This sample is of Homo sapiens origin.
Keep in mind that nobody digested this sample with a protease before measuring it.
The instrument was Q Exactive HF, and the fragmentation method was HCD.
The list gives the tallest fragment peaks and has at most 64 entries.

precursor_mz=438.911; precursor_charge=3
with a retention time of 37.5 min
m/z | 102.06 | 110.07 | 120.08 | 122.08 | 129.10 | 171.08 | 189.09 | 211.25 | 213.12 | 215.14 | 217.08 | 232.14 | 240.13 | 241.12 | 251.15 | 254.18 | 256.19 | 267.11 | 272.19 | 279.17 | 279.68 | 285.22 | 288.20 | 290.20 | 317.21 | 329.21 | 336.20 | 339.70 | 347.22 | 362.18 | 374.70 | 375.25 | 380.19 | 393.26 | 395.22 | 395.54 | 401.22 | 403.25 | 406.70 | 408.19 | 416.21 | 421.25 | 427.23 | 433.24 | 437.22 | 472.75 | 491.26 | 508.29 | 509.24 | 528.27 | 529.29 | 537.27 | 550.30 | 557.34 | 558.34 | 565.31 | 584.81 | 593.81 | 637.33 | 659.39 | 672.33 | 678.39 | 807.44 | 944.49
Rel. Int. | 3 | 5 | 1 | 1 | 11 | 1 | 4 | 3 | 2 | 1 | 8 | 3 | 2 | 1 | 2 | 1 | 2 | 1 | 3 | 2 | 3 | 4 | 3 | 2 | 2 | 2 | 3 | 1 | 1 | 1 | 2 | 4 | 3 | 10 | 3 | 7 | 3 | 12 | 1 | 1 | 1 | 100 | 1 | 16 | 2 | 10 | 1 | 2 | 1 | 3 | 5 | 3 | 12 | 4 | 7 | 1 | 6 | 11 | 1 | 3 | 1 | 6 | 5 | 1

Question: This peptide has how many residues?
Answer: The peptide has 10 residues.

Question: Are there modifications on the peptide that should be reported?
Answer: Negative.

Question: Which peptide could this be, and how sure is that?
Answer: KELHEKFDRL
Match confidence: very high, 99%

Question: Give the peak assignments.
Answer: 433.24 precursor-NH3+++; 550.30 y4; 593.81 y9++; 472.75 y7++; 678.39 y5; 584.81 y9-H2O++; 110.07 imm(H); 807.44 y6; 529.29 y8++; 102.06 imm(E); 288.20 y2; 380.19 internal-ELH; 395.22 y6-H2O++; 240.13 b2-H2O; 508.29 b4; 374.70 b6-NH3++; 362.18 internal-ELH-H2O; 241.12 b2-NH3; 491.26 b4-NH3; 120.08 imm(F); 637.33 b5; 339.70 y5++; 509.24 internal-ELHE; 944.49 y7

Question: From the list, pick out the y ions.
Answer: y2, y4, y5, y6, y7, y8 and y9.